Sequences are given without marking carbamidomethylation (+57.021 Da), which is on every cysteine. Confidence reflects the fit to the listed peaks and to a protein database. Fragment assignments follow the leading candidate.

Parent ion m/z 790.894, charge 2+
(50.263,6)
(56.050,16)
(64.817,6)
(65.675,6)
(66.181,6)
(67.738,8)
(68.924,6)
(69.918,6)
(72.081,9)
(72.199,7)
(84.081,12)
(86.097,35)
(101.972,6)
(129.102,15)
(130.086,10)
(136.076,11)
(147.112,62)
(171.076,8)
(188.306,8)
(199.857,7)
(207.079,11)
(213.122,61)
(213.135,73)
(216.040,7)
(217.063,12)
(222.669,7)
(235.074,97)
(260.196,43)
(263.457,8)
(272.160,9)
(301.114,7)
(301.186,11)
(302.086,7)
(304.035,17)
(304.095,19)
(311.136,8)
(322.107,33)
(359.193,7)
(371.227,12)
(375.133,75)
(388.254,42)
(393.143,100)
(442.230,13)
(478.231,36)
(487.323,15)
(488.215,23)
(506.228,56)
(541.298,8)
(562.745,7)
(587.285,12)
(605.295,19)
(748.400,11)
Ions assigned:
| m/z | ion |
|---|---|
| 147.11 | y1 +K |
| 260.20 | y2 +I |
| 388.25 | y3 +Q |
| 487.32 | y4 +V |
| 748.40 | y6 +NM(+15.99) |
| 235.07 | b2 +M(+15.99)S |
| 322.11 | b3 +S |
| 393.14 | b4 +A |
| 506.23 | b5 +I |
| 605.30 | b6 +V |
| 129.10 | y1-H2O |
| 130.09 | y1-NH3 |
| 371.23 | y3-NH3 |
| 171.08 | b2-CH4SO |
| 217.06 | b2-H2O |
| 304.10 | b3-H2O |
| 375.13 | b4-H2O |
| 442.23 | b5-CH4SO |
| 488.22 | b5-H2O |
| 541.30 | b6-CH4SO |
| 587.29 | b6-H2O |
| 207.08 | a2 |
| 478.23 | a5 |
| 272.16 | int. SAI |
| 359.19 | int. SSAI |
| 72.08 | imm(V) |
| 84.08 | imm(K-NH3) |
| 86.10 | imm(L/I) |
ID: M(+15.99)SSAIVNNNM(+15.99)VQIK, probability 99%
Modifications: oxidation on M1 and oxidation on M10; Calculated mass: 1579.7698 Da; Cleavages seen: 10 of 13; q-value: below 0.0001; Protein: Fatty acid synthase subunit alpha, fungi type (CNAG_02100, J9VSX5); Protein positions: 1253-1266

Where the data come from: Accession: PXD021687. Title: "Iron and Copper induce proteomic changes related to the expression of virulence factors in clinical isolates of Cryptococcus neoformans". Taxon: Cryptococcus neoformans VNI. The sample: strain: clinical isolate 2807 (VNI); material: cytoplasmic protein extract of yeast cells; medium: minimal medium. The sample was digested using trypsin. The mass spectrometer was Q Exactive HF.